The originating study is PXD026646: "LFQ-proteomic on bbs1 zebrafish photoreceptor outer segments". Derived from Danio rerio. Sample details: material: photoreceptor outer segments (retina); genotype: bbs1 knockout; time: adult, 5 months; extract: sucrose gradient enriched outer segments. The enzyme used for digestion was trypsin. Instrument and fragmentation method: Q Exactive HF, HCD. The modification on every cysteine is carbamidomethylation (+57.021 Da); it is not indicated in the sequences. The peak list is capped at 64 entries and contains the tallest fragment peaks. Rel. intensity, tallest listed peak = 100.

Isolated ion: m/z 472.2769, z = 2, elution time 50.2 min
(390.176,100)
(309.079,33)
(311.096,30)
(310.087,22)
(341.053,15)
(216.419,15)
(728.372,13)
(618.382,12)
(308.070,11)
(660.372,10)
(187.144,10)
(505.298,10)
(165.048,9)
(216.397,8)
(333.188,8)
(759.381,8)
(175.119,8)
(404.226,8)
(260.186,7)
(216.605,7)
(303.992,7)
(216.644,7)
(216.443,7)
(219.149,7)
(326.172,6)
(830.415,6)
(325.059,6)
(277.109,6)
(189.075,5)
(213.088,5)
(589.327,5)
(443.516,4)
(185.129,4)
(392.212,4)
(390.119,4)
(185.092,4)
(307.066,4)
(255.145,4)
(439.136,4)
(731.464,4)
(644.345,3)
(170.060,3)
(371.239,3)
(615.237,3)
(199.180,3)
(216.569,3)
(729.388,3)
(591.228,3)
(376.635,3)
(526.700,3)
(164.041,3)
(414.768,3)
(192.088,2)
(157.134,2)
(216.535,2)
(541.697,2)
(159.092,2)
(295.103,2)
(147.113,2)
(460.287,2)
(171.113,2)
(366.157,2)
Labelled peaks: y1+ = 147.113, a2+ = 185.092, b2+ = 213.088, b3+ = 326.172, y4+ = 392.212, y8++ = 414.768, y5+ = 505.298, y6+ = 618.382, y7+ = 731.464
Peptide: DPLLIGSTK (90%)
Modified residues: none | Molecular formula: C42H74N10O14 | Precursor error: +0.7 ppm | Intensity explained: 10% | Bonds covered: 6 of 8 | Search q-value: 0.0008 | Organism: Danio rerio | Observed mass: 942.539 Da | Stretches of unproven order: G6-T8